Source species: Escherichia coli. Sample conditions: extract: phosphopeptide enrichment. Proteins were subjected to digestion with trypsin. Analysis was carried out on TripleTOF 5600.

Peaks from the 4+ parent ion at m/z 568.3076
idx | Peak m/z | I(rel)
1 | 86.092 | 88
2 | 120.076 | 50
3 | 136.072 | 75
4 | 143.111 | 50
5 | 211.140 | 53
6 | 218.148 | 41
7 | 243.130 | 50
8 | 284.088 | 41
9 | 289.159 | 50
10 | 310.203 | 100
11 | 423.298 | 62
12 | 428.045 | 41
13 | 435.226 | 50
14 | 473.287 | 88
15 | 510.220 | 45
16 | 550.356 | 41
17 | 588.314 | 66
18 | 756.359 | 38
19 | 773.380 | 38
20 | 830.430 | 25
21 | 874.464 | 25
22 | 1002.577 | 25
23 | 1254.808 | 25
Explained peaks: 289.159 y_2+ | 423.298 int LPLV | 473.287 y_4+ | 588.314 y_5+ | 756.359 y_7-NH3+ | 773.380 y_7+
Rank 1: GLPLVLLTNYPSQTGQDLANR (confidence 60%)
Precursor neutral mass: 2269.201 Da